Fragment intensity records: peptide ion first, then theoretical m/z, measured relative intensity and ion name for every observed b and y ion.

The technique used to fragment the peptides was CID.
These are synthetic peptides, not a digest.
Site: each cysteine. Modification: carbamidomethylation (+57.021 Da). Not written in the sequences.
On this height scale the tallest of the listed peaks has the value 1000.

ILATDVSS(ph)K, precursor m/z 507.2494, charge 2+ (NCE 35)
peak 227.175 / 410 b2+
peak 298.213 / 50 b3+
peak 314.111 / 20 y2+
peak 394.165 / 10 y7++
peak 399.260 / 30 b4+
peak 401.143 / 40 y3+
peak 450.707 / 110 y8++
peak 500.212 / 30 y4+
peak 514.287 / 10 b5+
peak 613.356 / 30 b6+
peak 615.239 / 60 y5+
peak 716.286 / 160 y6+
peak 787.323 / 1000 y7+
peak 867.386 / 20 b8+
peak 900.407 / 80 y8+

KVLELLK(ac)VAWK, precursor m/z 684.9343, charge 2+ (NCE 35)
peak 228.171 / 50 b2+
peak 292.194 / 10 b5++
peak 333.192 / 260 y2+
peak 341.255 / 60 b3+
peak 393.747 / 10 y6++
peak 404.229 / 220 y3+
peak 433.789 / 50 b7++
peak 450.289 / 10 y7++
peak 470.297 / 90 b4+
peak 483.323 / 30 b8++
peak 503.298 / 240 y4+
peak 518.842 / 30 b9++
peak 571.353 / 120 y9++
peak 583.381 / 220 b5+
peak 611.882 / 60 b10++
peak 620.887 / 80 y10++
peak 673.403 / 440 y5+
peak 696.465 / 180 b6+
peak 786.487 / 540 y6+
peak 866.571 / 200 b7+
peak 899.571 / 460 y7+
peak 965.639 / 370 b8+
peak 1028.614 / 450 y8+
peak 1036.677 / 600 b9+
peak 1141.698 / 1000 y9+
peak 1222.756 / 310 b10+
peak 1240.766 / 520 y10+

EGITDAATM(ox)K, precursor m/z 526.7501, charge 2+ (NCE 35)
peak 187.071 / 68 b2+
peak 294.148 / 178 y2+
peak 300.155 / 96 b3+
peak 377.176 / 260 y7++
peak 395.196 / 630 y3+
peak 401.203 / 55 b4+
peak 433.718 / 137 y8++
peak 462.229 / 27 y9++
peak 466.233 / 644 y4+
peak 516.230 / 55 b5+
peak 537.270 / 712 y5+
peak 587.267 / 27 b6+
peak 652.297 / 959 y6+
peak 658.304 / 55 b7+
peak 753.345 / 1000 y7+
peak 866.429 / 55 y8+
peak 906.387 / 27 b9+

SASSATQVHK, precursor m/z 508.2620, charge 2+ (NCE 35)
peak 147.113 / 32 y1+
peak 159.076 / 65 b2+
peak 246.108 / 43 b3+
peak 284.172 / 97 y2+
peak 333.140 / 21 b4+
peak 342.195 / 43 y6++
peak 383.240 / 65 y3+
peak 385.711 / 151 y7++
peak 404.178 / 32 b5+
peak 429.227 / 1000 y8++
peak 435.209 / 21 b9++
peak 464.746 / 129 y9++
peak 612.346 / 301 y5+
peak 633.284 / 21 b7+
peak 683.383 / 194 y6+
peak 732.352 / 43 b8+
peak 770.416 / 183 y7+
peak 857.448 / 258 y8+
peak 869.411 / 161 b9+

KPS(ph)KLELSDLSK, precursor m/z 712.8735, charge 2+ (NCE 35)
peak 226.155 / 830 b2+
peak 234.145 / 190 y2+
peak 347.229 / 730 y3+
peak 382.191 / 20 b6++
peak 393.153 / 40 b3+
peak 396.211 / 100 y7++
peak 438.733 / 100 b7++
peak 452.753 / 190 y8++
peak 462.256 / 240 y4+
peak 482.249 / 110 b8++
peak 516.800 / 130 y9++
peak 521.248 / 190 b4+
peak 539.763 / 210 b9++
peak 549.288 / 560 y5+
peak 596.305 / 350 b10++
peak 600.300 / 770 y10++
peak 634.332 / 170 b5+
peak 639.821 / 210 b11++
peak 648.826 / 690 y11++
peak 662.372 / 660 y6+
peak 763.375 / 160 b6+
peak 791.415 / 390 y7+
peak 876.459 / 120 b7+
peak 904.499 / 460 y8+
peak 963.491 / 240 b8+
peak 1032.594 / 650 y9+
peak 1078.518 / 420 b9+
peak 1191.602 / 160 b10+
peak 1199.592 / 1000 y10+
peak 1278.634 / 70 b11+
peak 1296.645 / 60 y11+

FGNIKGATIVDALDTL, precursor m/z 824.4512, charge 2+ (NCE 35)
peak 319.140 / 10 b3+
peak 348.177 / 20 y3+
peak 432.224 / 30 b4+
peak 461.261 / 20 y4+
peak 532.298 / 30 y5+
peak 558.806 / 40 b11++
peak 560.319 / 20 b5+
peak 594.325 / 140 b12++
peak 617.341 / 10 b6+
peak 647.325 / 60 y6+
peak 650.867 / 80 b13++
peak 665.385 / 40 y13++
peak 688.378 / 100 b7+
peak 708.380 / 300 b14++
peak 722.406 / 40 y14++
peak 746.393 / 130 y7+
peak 750.917 / 180 y15++
peak 758.904 / 1000 b15++
peak 789.425 / 90 b8+
peak 859.477 / 30 y8+
peak 902.509 / 140 b9+
peak 960.525 / 20 y9+
peak 1001.578 / 200 b10+
peak 1031.562 / 10 y10+
peak 1088.583 / 40 y11+
peak 1116.605 / 90 b11+
peak 1187.642 / 110 b12+
peak 1216.678 / 20 y12+
peak 1300.726 / 120 b13+
peak 1415.753 / 50 b14+

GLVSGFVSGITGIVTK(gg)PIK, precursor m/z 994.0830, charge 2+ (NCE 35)
peak 357.213 / 250 b4+
peak 414.235 / 20 b5+
peak 535.832 / 20 y9++
peak 561.303 / 170 b6+
peak 592.374 / 20 y10++
peak 599.388 / 180 y4+
peak 620.885 / 20 y11++
peak 660.372 / 120 b7+
peak 664.401 / 30 y12++
peak 700.435 / 350 y5+
peak 713.935 / 60 y13++
peak 747.404 / 190 b8+
peak 787.469 / 70 y14++
peak 799.504 / 530 y6+
peak 804.425 / 110 b9+
peak 815.980 / 100 y15++
peak 859.496 / 310 y16++
peak 864.488 / 70 b17++
peak 909.030 / 130 y17++
peak 912.588 / 160 y7+
peak 917.509 / 250 b10+
peak 965.572 / 200 y18++
peak 969.609 / 600 y8+
peak 1018.557 / 150 b11+
peak 1070.657 / 970 y9+
peak 1075.578 / 50 b12+
peak 1183.741 / 160 y10+
peak 1188.662 / 160 b13+
peak 1240.762 / 640 y11+
peak 1287.731 / 150 b14+
peak 1327.794 / 1000 y12+
peak 1388.778 / 80 b15+
peak 1426.863 / 350 y13+
peak 1573.931 / 80 y14+
peak 1630.953 / 370 y15+
peak 1717.985 / 40 y16+
peak 1841.053 / 20 b18+

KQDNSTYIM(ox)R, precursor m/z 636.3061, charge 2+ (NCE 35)
peak 257.161 / 127 b2+
peak 322.154 / 254 y2+
peak 372.188 / 444 b3+
peak 435.238 / 238 y3+
peak 450.716 / 32 y7++
peak 475.733 / 32 b8++
peak 486.231 / 79 b4+
peak 572.259 / 524 y9++
peak 573.263 / 95 b5+
peak 598.302 / 317 y4+
peak 674.310 / 79 b6+
peak 699.349 / 270 y5+
peak 786.381 / 302 y6+
peak 837.374 / 222 b7+
peak 900.424 / 825 y7+
peak 950.458 / 143 b8+
peak 1015.451 / 1000 y8+
peak 1097.493 / 48 b9+
peak 1143.510 / 937 y9+

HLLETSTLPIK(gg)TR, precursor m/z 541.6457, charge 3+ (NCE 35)
peak 251.150 / 20 b2+
peak 276.167 / 30 y2+
peak 341.182 / 10 b6++
peak 364.724 / 770 y5++
peak 391.706 / 30 b7++
peak 421.266 / 80 y6++
peak 448.248 / 40 b8++
peak 471.790 / 20 y7++
peak 493.277 / 30 b4+
peak 496.774 / 50 b9++
peak 515.306 / 50 y8++
peak 518.305 / 110 y3+
peak 594.325 / 30 b5+
peak 630.351 / 10 y10++
peak 631.389 / 80 y4+
peak 674.385 / 10 b11++
peak 681.357 / 30 b6+
peak 686.893 / 30 y11++
peak 728.441 / 1000 y5+
peak 743.435 / 20 y12++
peak 782.404 / 200 b7+
peak 841.525 / 20 y6+
peak 895.488 / 220 b8+

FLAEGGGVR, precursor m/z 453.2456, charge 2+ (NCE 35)
peak 175.119 / 10 y1+
peak 261.160 / 380 b2+
peak 323.169 / 20 y7++
peak 331.209 / 10 y3+
peak 332.197 / 110 b3+
peak 379.711 / 20 y8++
peak 388.230 / 40 y4+
peak 445.252 / 220 y5+
peak 461.239 / 30 b4+
peak 518.261 / 10 b5+
peak 574.294 / 180 y6+
peak 575.282 / 50 b6+
peak 645.331 / 1000 y7+
peak 731.372 / 10 b8+
peak 758.416 / 20 y8+

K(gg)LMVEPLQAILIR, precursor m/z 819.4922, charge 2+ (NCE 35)
peak 288.203 / 20 y2+
peak 356.229 / 240 b2+
peak 357.237 / 40 y6++
peak 401.287 / 180 y3+
peak 487.270 / 440 b3+
peak 514.371 / 80 y4+
peak 562.810 / 10 b9++
peak 585.408 / 130 y5+
peak 586.338 / 620 b4+
peak 675.894 / 20 b11++
peak 698.423 / 30 y12++
peak 713.467 / 60 y6+
peak 715.381 / 620 b5+
peak 732.436 / 20 b12++
peak 826.551 / 10 y7+
peak 923.604 / 1000 y8+
peak 925.518 / 120 b7+
peak 1052.646 / 880 y9+
peak 1053.576 / 560 b8+
peak 1124.613 / 60 b9+
peak 1151.715 / 600 y10+
peak 1237.697 / 150 b10+
peak 1282.755 / 690 y11+
peak 1350.781 / 40 b11+
peak 1395.839 / 30 y12+
peak 1463.865 / 80 b12+